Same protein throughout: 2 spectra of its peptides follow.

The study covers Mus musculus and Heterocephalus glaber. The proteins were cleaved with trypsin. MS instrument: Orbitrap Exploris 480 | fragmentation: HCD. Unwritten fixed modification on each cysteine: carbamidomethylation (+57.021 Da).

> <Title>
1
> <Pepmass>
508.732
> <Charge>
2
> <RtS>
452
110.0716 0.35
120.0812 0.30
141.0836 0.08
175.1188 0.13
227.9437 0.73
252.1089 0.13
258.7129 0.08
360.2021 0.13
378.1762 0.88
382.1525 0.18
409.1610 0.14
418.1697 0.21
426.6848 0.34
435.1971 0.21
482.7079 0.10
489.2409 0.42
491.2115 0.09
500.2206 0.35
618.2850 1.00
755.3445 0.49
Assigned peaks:
imm. H 110.07
imm. F 120.08
y1 175.12
internal NH 252.11
y3 360.20
y6++ 378.18
b3-NH3 382.15
y7-NH3++ 426.68
y7++ 435.20
y4 489.24
p-NH3++ 500.22
y5 618.29
y6 755.34
Top candidate: FNHEENAR
Probability correct: 0.99

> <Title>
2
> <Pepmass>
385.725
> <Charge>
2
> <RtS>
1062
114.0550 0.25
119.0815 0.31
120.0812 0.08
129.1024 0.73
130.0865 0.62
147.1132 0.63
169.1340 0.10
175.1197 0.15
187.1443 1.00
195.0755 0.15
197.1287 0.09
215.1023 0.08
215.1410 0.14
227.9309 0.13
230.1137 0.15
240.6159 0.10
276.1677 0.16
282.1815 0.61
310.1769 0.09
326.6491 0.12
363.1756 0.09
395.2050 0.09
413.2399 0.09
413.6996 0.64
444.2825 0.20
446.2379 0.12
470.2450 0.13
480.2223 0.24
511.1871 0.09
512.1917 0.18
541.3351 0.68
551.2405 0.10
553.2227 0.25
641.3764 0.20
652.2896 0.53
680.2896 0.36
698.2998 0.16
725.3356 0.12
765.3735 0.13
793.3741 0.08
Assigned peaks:
y1-H2O 129.10
y1-NH3 130.09
y1 147.11
b2 230.11
y4 444.28
y5 541.34
Top candidate: TQPPSLK
Probability correct: 0.85

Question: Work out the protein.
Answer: Sprouty-related, EVH1 domain-containing protein 1 (Spred1, Q924S8, Mus musculus).

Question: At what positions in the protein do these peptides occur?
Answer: TQPPSLK (314-320), FNHEENAR (342-349).

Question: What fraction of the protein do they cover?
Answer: 3% of the protein: 15 of 444 residues.